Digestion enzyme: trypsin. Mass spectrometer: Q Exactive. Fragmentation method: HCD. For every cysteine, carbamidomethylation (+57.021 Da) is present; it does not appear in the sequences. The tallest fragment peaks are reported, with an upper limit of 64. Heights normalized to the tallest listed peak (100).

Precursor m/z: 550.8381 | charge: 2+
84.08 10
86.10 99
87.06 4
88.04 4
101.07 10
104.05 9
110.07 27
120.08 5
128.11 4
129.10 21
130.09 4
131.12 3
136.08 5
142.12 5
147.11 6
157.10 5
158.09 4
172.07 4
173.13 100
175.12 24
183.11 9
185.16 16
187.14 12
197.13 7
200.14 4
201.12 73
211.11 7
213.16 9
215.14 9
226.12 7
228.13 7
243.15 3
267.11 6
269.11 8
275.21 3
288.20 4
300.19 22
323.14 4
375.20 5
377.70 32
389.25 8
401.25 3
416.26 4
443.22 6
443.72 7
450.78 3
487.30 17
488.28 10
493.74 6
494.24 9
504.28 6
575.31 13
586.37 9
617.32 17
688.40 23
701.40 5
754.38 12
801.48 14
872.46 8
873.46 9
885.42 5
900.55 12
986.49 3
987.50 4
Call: TVVLLADNKK
Reliability: high, 99%
PTMs: none; Formula: C49H89N13O15; Precursor mass error: +1.4 ppm; Explained intensity: 57%; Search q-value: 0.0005; Neutral mass: 1099.662 Da; Stretches of unproven order: T1-V2
Annotated peaks:
ion	m/z
y1	147.11
y2	275.21
y3	389.25
y4	504.28
y5	575.31
y6	688.40
y7	801.48
y7++	401.25
y8	900.55
y8++	450.78
b2	201.12
b3	300.19
y1-H2O	129.10
y1-NH3	130.09
b2-H2O	183.11
a2	173.13
VL-CO internal	185.16
VL internal	213.16
NK internal	243.15
imm. K-NH3	84.08
imm. L/I	86.10
imm. N	87.06
imm. D	88.04